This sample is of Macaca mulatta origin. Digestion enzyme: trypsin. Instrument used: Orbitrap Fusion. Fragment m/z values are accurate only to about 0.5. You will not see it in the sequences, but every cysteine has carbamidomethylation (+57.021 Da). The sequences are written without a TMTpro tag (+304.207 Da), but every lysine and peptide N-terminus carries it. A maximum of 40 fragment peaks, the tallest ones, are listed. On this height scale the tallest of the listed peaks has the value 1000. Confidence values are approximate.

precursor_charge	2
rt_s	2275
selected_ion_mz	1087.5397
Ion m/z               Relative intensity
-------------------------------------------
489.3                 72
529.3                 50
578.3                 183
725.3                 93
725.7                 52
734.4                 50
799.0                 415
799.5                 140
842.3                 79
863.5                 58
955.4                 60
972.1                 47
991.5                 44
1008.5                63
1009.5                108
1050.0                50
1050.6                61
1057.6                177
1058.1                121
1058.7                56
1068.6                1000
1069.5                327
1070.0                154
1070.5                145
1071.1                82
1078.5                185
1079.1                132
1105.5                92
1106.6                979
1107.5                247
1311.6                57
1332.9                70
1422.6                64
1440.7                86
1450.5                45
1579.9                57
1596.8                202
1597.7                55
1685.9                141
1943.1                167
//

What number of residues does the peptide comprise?
The peptide is 16 residues long.

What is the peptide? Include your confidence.
SADREQDLLSHEQEGR [near certain, 99%]

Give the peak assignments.
489.3	y4
578.3	b3
734.4	b4
799.0	y13^2
842.3	y7
863.5	b5
955.4	y8
972.1	b14^2
991.5	b6
1050.6	y9-H2O
1068.6	y9
1069.5	y9+i
1106.6	b7
1107.5	b7+i
1311.6	y11
1332.9	b9
1422.6	y12-H2O
1440.7	y12
1579.9	y13-NH3
1596.8	y13
1597.7	y13+i
1685.9	b12
1943.1	b14